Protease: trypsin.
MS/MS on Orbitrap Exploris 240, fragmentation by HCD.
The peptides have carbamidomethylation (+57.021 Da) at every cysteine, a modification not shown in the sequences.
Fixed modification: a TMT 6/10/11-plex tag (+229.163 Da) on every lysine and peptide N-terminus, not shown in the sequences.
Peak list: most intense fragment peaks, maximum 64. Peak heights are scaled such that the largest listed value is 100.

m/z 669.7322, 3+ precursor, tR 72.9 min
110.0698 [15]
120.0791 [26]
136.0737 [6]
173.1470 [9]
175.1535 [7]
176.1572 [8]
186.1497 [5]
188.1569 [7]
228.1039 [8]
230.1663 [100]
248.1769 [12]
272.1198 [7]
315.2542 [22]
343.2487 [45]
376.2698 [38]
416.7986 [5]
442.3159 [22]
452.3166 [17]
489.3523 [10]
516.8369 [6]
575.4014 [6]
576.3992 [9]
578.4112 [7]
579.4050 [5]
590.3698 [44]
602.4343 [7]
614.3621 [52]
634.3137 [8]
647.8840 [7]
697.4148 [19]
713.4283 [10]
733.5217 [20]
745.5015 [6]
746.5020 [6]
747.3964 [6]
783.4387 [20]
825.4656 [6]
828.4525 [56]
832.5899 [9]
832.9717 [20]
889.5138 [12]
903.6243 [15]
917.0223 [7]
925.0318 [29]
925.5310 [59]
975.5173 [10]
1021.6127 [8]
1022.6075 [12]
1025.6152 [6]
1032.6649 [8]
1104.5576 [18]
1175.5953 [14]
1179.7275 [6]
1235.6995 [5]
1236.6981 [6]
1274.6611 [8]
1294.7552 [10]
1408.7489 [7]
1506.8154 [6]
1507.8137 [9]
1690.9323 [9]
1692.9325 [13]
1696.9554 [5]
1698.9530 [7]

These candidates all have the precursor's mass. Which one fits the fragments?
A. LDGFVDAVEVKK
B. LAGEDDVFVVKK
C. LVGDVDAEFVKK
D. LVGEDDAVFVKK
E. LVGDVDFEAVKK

LVGDVDFEAVKK, option E. b and y ions with a match: 8 for A, 8 for B, 18 for C, 11 for D and 24 for E.

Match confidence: 99%
Explained peaks: 230.1663 is tag ion | 828.4525 is b6+ | 614.3621 is b4+ | 343.2487 is b1+ | 590.3698 is y6++ | 376.2698 is y1+ | 120.0791 is F immonium | 442.3159 is b2+ | 315.2542 is a1+ | 783.4387 is y10++ | 832.9717 is y11++ | 733.5217 is y2+ | 697.4148 is y8++ | 1104.5576 is b8+ | 452.3166 is y4++ | 903.6243 is y4+ | 1175.5953 is b9+ | 1294.7552 is y7+ | 713.4283 is b5+ | 975.5173 is b7+ | 832.5899 is y3+ | 1274.6611 is b10+ | 1032.6649 is y5+ | 647.8840 is y7++ | 272.1198 is internal-VGD | 516.8369 is y5++ | 1179.7275 is y6+ | 416.7986 is y3++